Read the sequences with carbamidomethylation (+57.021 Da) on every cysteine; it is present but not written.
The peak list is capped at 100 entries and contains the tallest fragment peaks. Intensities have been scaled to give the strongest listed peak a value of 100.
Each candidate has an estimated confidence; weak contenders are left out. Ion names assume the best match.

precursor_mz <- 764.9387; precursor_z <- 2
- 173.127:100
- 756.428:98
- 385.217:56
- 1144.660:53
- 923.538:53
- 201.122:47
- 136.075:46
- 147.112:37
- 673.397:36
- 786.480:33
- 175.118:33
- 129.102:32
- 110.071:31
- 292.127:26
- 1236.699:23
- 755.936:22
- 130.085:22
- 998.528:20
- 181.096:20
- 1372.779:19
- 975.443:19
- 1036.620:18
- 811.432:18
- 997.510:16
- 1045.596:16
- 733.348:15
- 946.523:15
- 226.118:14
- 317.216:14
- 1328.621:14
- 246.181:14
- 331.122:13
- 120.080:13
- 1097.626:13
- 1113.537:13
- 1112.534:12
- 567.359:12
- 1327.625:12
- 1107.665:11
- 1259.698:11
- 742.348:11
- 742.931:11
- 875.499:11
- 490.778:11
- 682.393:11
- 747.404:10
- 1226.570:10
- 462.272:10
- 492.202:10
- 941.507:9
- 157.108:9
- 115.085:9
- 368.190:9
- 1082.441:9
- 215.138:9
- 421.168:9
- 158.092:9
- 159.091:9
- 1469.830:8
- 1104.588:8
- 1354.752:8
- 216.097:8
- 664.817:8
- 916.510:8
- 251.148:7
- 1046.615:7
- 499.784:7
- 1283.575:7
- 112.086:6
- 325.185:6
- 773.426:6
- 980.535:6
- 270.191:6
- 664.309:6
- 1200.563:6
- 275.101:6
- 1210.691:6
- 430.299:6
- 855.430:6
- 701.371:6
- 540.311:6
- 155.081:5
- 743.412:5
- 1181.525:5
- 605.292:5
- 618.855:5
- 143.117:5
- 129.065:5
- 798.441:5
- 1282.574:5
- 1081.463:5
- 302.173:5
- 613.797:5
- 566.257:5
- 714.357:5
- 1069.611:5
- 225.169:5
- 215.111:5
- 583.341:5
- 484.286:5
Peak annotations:
  175.118 y(1)
  875.499 y(9)
  946.523 y(10)
  1045.596 y(11)
  1144.660 y(12)
  1259.698 y(13)
  1372.779 y(14)
  270.191 b(2)
  385.217 b(3)
  484.286 b(4)
  798.441 b(8)
  499.784 b(10)(2+)
  1097.626 b(11)
  1210.691 b(12)
  1354.752 b(14)
  157.108 y(1)-H2O
  158.092 y(1)-NH3
  215.111 y(2)-NH3
  368.190 b(3)-NH3
  980.535 b(10)-H2O
  490.778 b(10)-H2O(2+)
  540.311 b(11)-H2O(2+)
  755.936 prec-H2O(2+)
  756.428 prec-NH3(2+)
  216.097 internal-AGS
  112.086 immonium R-NH3
Proposed sequence: RLDVVAGSVTVLSGR (90%)
Modifications: none
Chemical formula: C65H117N21O21
Matched intensity: 30%
Bond coverage: 11 of 14
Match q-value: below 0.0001
Organism: Homo sapiens
Measured neutral mass: 1527.863 Da
Order not fixed by the main ion series: G7-S8, V9-T10, S13-G14

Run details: In terms of species, the sample is from Homo sapiens. Sample details: material: integrin adhesion complexes from keratinocytes; time: 72 h culture; extract: DTBP-crosslinked integrin adhesion complex isolation, in-gel trypsin digestion. The protein sample was treated with trypsin for digestion. The mass spectrometer was Q Exactive HF.